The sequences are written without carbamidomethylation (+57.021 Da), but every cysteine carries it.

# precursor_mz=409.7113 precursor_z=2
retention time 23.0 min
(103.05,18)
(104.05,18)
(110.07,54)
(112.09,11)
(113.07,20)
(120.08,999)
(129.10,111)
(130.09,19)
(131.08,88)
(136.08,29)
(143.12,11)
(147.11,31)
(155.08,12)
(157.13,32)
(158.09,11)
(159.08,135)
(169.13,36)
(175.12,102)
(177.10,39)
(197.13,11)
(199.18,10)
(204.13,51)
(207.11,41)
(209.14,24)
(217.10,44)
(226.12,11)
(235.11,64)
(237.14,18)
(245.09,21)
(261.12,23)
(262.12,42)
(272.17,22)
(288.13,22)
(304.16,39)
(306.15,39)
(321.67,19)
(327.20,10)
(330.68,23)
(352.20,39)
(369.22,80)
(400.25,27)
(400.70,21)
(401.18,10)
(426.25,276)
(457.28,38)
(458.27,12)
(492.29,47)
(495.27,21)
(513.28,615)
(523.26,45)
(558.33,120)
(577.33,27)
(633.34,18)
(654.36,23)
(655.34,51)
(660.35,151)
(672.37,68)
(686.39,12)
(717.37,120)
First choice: TGFSGPPR, confident, 99%
Molecular formula: C36H55N11O11; Monoisotopic mass: 817.4083 Da; Precursor mass error: -0.2 ppm; Intensity explained: 71%; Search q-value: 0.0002; Protein: Uncharacterized protein (BN1205_049580, B9QNY7); Protein positions: 90-97; Neutral mass: 817.408 Da; Residues the ladder does not order: none
Interpreted peaks: 120.08 [F immonium] | 513.28 [y5+] | 426.25 [y4+] | 660.35 [y6+] | 159.08 [b2+] | 717.37 [y7+] | 175.12 [y1+] | 131.08 [a2+] | 369.22 [y3+] | 235.11 [internal FS] | 217.10 [internal FS-H2O] | 207.11 [internal FS-CO] | 352.20 [y3-NH3+] | 306.15 [b3+] | 330.68 [y6++] | 288.13 [b3-H2O+] | 272.17 [y2+] | 400.70 [precursor-H2O++] | 495.27 [y5-H2O+] | 321.67 [y6-H2O++] | 155.08 [internal GP] | 112.09 [R-NH3 immonium] | 158.09 [y1-NH3+]

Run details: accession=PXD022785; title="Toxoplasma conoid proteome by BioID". The sample was sourced from Toxoplasma gondii RH. Sample conditions: strain: RH Δku80 TATi; material: tachyzoites; treatment: biotin; dose: 150 µM; time: 24 h; medium: ED1 medium in human foreskin fibroblasts; extract: streptavidin pulldown. Protein cleavage by trypsin. Measurements were performed with Q Exactive as the instrument.